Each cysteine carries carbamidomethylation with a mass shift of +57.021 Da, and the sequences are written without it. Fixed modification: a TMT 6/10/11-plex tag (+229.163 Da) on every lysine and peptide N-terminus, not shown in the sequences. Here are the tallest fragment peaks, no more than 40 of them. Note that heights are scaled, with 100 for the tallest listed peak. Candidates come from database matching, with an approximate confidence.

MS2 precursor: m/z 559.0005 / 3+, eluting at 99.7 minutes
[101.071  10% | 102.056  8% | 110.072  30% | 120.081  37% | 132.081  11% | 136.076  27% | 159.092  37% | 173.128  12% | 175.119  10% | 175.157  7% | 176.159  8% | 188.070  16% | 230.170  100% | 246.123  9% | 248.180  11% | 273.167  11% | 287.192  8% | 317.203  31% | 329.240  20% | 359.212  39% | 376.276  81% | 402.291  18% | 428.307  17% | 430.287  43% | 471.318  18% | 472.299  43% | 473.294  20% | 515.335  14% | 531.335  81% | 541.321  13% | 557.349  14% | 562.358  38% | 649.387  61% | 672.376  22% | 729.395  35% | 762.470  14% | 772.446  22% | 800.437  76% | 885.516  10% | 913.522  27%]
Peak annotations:
376.276 y1 +K
562.358 y2 +W
649.387 y3 +S
762.470 y4 +L
329.240 b1 +V
428.307 b2 +V
557.349 b3 +E
672.376 b4 +N[Deamidated]
729.395 b5 +G
800.437 b6 +A
913.522 b7 +L
273.167 y2-NH3++
102.056 Imm-E
159.092 Imm-W
230.170 tag ion
ID: VVEN[Deamidated]GALLSWK
Confidence: 99%
Molecular formula: C72[13C]8H129N15[15N]2O21 | Error: +2.3 ppm | Intensity explained: 51% | Backbone bonds with an ion: 10 of 10 | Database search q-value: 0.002 | Protein match: Dystroglycan 1 (DAG1, Q9TSZ6) | Organism: Canis lupus | Order not fixed by the main ion series: none

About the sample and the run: Sample origin: Canis lupus familiaris. The digesting enzyme was trypsin. MS instrument: Q Exactive Plus.